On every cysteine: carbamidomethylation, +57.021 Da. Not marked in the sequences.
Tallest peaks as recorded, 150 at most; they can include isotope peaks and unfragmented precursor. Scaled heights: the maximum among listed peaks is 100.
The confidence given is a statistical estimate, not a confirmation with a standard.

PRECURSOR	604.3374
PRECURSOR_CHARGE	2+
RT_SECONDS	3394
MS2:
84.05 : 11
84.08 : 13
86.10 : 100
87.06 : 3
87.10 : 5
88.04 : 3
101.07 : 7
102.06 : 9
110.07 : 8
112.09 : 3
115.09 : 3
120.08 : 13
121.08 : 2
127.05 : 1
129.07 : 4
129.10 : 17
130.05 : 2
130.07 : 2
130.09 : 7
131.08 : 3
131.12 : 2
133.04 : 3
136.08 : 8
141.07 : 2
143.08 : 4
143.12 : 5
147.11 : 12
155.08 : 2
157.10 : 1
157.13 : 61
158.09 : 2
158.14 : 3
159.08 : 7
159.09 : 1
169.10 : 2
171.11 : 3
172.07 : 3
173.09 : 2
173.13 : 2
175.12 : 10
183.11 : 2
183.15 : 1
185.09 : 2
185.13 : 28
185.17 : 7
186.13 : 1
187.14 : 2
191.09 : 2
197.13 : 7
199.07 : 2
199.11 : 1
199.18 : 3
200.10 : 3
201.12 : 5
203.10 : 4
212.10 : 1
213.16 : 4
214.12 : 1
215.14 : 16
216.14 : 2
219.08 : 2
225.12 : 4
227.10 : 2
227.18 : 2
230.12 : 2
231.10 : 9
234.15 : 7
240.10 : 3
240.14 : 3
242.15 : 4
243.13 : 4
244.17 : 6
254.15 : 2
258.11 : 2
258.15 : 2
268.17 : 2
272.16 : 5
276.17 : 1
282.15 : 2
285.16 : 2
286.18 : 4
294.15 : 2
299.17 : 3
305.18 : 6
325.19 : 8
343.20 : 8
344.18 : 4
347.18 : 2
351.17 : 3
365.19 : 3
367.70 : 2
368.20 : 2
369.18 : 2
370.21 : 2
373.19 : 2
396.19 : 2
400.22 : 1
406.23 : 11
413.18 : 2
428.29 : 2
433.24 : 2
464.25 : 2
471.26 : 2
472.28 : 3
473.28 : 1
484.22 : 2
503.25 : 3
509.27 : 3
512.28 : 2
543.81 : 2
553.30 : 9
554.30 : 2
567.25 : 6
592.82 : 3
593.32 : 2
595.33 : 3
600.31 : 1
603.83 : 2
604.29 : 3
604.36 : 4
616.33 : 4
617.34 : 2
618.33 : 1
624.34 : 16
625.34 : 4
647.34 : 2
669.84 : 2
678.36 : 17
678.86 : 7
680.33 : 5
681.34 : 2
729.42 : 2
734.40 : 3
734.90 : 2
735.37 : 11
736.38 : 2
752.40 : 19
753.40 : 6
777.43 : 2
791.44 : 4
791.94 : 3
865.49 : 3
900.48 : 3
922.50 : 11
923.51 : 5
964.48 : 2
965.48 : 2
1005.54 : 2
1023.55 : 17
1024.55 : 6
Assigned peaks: 147.11 is y1 +K, 234.15 is y2 +S, 305.18 is y3 +A, 406.23 is y4 +T, 553.30 is y5 +F, 624.34 is y6 +A, 752.40 is y7 +Q, 865.49 is y8 +I, 433.24 is y8(2+), 922.50 is y9 +G, 1023.55 is y10 +T, 512.28 is y10(2+), 185.13 is b2 +AI, 286.18 is b3 +T, 343.20 is b4 +G, 129.10 is y1-H2O, 130.09 is y1-NH3, 735.37 is y7-NH3, 367.70 is y7-H2O(2+), 1005.54 is y10-H2O, 268.17 is b3-H2O, 325.19 is b4-H2O, 157.13 is a2, 595.33 is precursor-H2O(2+), 131.08 is int(TG-CO), 141.07 is int(TG-H2O), 143.12 is int(GI-CO), 155.08 is int(TA-H2O), 159.08 is int(TG), 171.11 is int(GI), 173.09 is int(TA), 187.14 is int(IT-CO), 197.13 is int(IT-H2O), 200.10 is int(QA), 215.14 is int(IT), 242.15 is int(IQ), 254.15 is int(ITG-H2O), 272.16 is int(ITG), 299.17 is int(GIQ), 370.21 is int(GIQA), 400.22 is int(TGIQ), 84.05 is imm. Q-NH3, 84.08 is imm. K-NH3, 86.10 is imm. L/I, 101.07 is imm. Q, 120.08 is imm. F, 87.10 is imm. L/I M+1, 121.08 is imm. F M+1, 158.14 is a2 M+1, 186.13 is b2 M+1, 368.20 is y7-H2O(2+) M+1, 554.30 is y5 M+1, 625.34 is y6 M+1, 736.38 is y7-NH3 M+1, 753.40 is y7 M+1, 923.51 is y9 M+1, 1024.55 is y10 M+1
Suggested sequence: AITGIQAFTASK [99%]
Elemental formula: C54H90N14O17 | Calculated mass: 1206.6608 Da | Matched intensity: 64% | Source protein: Glutaryl-CoA dehydrogenase, mitochondrial (GCDH, Q92947) | Location: 427-438 | Species: Homo sapiens | Order not fixed by the main ion series: A1-I2
Likely interfering peptide: EIGNIISDAM[Oxidation]K, 2+, precursor 603.80. Ions: 243.13 is b2, 294.15 is y2, 365.19 is y3, 567.25 is y5, 680.33 is y6, 964.48 is y9

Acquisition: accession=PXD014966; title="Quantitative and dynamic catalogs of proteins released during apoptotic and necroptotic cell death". Species sampled: Homo sapiens. Conditions of this sample: treatment: vehicle (DMSO); time: 7 h; method: label-free. Digestion enzyme: trypsin. Fragmentation technique: HCD.